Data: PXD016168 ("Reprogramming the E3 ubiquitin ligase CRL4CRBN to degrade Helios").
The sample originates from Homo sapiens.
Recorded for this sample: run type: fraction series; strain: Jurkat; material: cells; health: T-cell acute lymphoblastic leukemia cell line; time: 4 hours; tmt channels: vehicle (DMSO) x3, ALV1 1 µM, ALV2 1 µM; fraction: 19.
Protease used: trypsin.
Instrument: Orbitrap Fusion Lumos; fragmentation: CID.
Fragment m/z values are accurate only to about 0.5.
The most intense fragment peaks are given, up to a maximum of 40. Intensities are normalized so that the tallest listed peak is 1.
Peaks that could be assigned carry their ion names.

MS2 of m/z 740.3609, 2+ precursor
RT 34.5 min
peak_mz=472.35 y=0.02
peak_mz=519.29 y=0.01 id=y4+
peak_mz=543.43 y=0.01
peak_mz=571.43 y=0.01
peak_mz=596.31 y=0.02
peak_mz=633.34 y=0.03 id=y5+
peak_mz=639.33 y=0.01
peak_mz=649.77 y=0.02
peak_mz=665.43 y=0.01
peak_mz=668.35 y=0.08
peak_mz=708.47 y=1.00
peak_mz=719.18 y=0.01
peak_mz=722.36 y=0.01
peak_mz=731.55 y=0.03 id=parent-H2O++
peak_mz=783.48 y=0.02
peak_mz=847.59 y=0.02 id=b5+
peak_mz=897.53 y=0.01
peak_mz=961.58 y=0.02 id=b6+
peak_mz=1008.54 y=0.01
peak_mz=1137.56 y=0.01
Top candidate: (tmt)-IEVM(ox)ENPSC(cam)R
Reliability: 0.90
Modified residues: a TMT 6/10/11-plex tag on the N-terminus, oxidation on M4 and carbamidomethylation on C9; Chemical formula: C57[13C]4H103N16[15N]O21S2; Monoisotopic mass: 1478.7060 Da; Matched intensity: 9%; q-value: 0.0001; Source protein: AT-rich interactive domain-containing protein 2 (ARID2, Q68CP9); Organism: Homo sapiens